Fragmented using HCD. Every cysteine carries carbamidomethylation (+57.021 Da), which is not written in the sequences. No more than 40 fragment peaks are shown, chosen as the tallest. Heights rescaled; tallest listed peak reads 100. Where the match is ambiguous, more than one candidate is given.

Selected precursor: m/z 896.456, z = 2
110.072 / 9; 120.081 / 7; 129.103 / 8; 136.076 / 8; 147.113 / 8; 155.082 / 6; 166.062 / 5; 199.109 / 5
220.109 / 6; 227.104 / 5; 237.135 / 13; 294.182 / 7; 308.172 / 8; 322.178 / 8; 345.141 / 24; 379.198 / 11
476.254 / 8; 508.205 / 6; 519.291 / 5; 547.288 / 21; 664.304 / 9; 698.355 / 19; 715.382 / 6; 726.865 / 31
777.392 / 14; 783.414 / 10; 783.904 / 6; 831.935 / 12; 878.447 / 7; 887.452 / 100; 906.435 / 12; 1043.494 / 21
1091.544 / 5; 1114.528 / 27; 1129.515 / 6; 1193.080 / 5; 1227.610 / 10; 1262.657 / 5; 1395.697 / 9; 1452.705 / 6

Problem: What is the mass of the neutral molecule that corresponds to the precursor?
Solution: Neutral mass: 1790.897 Da; formula: (m/z − 1.00728) × 2.

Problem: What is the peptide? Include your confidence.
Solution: EPLGPALAHELRYPGGD
P(correct): 99%
Runners-up: -

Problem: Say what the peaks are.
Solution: 887.452 p-H2O^2+, 726.865 y14^2+, 1114.528 y10, 345.141 y4, 1043.494 y9, 547.288 b6-H2O, 698.355 y13^2+, 777.392 y7, 906.435 y8, 831.935 y16^2+, 379.198 b4-H2O, 783.414 y15^2+, 1227.610 y11, 664.304 y6, 1395.697 y13, 110.072 immonium H, 476.254 b5-H2O, 322.178 b3-H2O, 136.076 immonium Y, 155.082 int GP, 1452.705 y14, 508.205 y5, 715.382 b13-H2O^2+, 199.109 a2, 227.104 b2

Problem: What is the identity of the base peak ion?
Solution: mz=887.452; ion=p-H2O^2+; description=the whole peptide after loss of water

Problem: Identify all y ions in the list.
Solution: y4, y5, y6, y7, y8, y9, y10, y11, y13, y14, y15 and y16.

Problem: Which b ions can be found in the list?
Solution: b2.